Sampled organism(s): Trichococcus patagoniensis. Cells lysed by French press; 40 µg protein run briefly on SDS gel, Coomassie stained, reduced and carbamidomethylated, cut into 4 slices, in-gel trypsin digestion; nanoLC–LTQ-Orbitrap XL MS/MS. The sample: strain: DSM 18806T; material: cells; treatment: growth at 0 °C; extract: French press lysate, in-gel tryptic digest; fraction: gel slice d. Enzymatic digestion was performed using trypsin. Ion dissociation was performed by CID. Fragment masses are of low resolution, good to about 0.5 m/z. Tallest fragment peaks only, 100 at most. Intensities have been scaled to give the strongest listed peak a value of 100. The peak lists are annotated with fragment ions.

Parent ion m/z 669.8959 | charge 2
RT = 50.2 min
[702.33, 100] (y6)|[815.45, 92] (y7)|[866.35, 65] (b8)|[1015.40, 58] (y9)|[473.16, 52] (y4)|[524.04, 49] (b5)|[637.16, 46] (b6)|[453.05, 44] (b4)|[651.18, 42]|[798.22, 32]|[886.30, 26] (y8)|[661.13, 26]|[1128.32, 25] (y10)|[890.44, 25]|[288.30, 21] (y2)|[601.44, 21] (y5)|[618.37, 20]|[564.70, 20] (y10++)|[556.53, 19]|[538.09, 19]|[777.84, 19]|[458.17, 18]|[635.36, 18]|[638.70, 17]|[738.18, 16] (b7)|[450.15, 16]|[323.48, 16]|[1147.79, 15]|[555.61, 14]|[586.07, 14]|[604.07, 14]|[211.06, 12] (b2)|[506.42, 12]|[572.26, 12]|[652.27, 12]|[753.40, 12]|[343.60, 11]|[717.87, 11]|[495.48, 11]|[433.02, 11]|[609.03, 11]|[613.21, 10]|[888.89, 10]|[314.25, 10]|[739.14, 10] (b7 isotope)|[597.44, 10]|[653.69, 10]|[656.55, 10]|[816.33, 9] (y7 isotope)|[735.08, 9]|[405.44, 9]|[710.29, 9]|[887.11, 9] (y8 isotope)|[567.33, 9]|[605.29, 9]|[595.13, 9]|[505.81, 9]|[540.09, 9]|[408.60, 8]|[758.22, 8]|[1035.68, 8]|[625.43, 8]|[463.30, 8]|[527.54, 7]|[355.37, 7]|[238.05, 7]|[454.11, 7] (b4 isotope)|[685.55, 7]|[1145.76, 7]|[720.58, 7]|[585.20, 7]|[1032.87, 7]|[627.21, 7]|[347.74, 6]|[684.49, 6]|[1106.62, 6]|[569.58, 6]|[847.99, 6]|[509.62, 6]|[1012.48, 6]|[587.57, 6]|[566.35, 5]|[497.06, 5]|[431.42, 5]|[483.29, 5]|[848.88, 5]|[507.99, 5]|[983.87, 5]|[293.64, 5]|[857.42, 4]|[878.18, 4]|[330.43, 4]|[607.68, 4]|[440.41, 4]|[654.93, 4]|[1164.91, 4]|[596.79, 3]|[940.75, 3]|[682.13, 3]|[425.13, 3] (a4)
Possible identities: {"PLIEAITQGQLR": "near certain, 99%"}
Calculated mass: 1337.7667 Da
Mass error: +7.9 ppm
Protein match: Large ribosomal subunit protein bL19 (rplS, A0A2T5IAE0)
Location: 5-16
Organism: Trichococcus patagoniensis
Cleavage: one end was not made by the enzyme